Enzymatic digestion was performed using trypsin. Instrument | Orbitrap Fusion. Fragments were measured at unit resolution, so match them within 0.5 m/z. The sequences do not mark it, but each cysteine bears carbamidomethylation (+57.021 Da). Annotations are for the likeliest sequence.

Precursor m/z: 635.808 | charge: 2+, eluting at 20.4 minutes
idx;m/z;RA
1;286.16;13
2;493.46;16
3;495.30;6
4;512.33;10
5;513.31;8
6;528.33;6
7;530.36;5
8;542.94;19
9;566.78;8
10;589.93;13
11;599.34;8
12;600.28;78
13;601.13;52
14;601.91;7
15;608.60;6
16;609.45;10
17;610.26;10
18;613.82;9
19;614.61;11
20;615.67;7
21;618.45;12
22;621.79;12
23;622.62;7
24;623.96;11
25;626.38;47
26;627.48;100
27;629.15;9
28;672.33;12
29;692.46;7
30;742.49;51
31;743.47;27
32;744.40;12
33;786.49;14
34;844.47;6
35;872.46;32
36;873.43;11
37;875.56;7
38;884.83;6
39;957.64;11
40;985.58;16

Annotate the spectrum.
m/z 512.33: y4
m/z 672.33: y5 +C
m/z 872.46: y7 +EA
m/z 985.58: y8 +I
m/z 493.46: y8 2+
m/z 542.94: y9 2+ +V
m/z 286.16: b3 +GEV
m/z 528.33: b5 +IE
m/z 599.34: b6 +A
m/z 495.30: y4-NH3
m/z 626.38: precursor-H2O 2+
m/z 873.43: y7 isotope

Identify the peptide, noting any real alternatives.
GEVIEACDHLK
Estimated confidence: 0.99
Other possibilities: -